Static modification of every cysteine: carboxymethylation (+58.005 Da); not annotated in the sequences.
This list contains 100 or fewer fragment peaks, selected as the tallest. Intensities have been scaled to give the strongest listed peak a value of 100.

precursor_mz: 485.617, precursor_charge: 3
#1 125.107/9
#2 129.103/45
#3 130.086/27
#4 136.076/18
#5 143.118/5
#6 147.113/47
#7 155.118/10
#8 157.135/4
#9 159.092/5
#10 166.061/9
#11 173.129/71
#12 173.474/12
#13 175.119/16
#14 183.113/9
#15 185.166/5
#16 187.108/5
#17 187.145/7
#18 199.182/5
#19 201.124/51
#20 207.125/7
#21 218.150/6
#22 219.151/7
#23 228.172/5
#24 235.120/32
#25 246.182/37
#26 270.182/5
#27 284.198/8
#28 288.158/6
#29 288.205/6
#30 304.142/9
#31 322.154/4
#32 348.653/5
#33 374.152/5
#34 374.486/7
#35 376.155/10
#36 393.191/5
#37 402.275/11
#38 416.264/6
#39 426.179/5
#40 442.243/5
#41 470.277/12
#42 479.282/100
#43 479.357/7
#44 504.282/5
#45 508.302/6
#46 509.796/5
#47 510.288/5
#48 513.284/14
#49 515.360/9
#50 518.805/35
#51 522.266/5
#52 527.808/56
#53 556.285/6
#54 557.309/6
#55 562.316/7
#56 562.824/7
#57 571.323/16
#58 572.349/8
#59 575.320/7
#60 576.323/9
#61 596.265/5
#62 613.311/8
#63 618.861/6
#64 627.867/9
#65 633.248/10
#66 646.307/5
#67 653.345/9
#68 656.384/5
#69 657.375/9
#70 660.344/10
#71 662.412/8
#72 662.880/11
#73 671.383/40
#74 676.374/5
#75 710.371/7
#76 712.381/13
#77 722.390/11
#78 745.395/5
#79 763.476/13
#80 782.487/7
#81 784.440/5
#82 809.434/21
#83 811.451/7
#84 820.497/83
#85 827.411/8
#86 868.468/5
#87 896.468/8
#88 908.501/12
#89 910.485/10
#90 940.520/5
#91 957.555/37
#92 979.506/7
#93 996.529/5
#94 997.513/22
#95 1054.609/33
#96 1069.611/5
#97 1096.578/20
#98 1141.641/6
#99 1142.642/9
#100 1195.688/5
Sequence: LSLSPHGTFLGVVK 99%
PTMs: none
Elemental formula: C68H111N17O18
Matched intensity: 62%
Bond coverage: 12 of 13
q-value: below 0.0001
Matched peaks:
479.282,y9^2+
820.497,y8
173.129,y3^2+
527.808,y10^2+
201.124,b2
147.113,y1
129.103,y1-18
671.383,y13^2+
957.555,y9
246.182,y2
518.805,y10-18^2+
1054.609,y10
235.120,internal PH
130.086,y1-17
571.323,y11^2+
763.476,y7
470.277,y9-18^2+
402.275,y4
183.113,b2-18
304.142,internal SPH-18
653.345,internal PHGTFL
627.867,y12^2+
515.360,y5
1142.642,y11 iso1
207.125,internal PH-28
562.316,y11-18^2+
1141.641,y11
618.861,y12-18^2+
288.158,internal SLS
228.172,y2-18
393.191,internal PHGT
940.520,y9-17
270.182,internal LGV
322.154,internal SPH

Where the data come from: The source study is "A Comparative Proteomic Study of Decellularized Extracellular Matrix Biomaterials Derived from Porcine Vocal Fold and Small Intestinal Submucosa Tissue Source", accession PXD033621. Derived from Sus scrofa. The protease here was trypsin. The mass spectrometer was Orbitrap Fusion.